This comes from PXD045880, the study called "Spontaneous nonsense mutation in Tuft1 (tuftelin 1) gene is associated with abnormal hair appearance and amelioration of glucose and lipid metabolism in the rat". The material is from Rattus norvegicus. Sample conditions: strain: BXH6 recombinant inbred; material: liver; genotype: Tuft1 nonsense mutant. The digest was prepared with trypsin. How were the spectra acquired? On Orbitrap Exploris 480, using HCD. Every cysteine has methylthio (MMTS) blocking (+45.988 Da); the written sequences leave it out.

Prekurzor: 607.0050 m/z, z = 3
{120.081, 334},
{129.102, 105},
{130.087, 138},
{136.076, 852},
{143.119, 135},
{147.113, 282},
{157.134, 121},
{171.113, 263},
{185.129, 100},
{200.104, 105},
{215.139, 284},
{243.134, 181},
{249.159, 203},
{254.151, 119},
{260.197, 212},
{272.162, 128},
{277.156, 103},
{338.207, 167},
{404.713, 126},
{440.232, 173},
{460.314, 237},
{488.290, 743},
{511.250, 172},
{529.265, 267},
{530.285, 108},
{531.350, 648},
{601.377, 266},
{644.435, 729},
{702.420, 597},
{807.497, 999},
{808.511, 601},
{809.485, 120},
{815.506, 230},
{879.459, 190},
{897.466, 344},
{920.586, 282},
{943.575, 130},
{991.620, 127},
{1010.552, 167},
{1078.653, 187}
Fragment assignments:
147.113,y1 +K
260.197,y2 +L
488.290,y4 +PM
601.377,y5 +L
702.420,y6 +T
815.506,y7 +L
943.575,y9 +GA
243.134,b2 +EL
129.102,y1-H2O
130.087,y1-NH3
338.207,b3-H2O
215.139,a2
120.081,Imm-F
Putative peptide: ELLAQFSSGALTLPMLK, 99%
Modified residues: none
Elemental formula: C83H139N19O24S
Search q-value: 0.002
Residues whose order the peaks leave open: E1-L2, L3-S8, G9-A10, P14-M15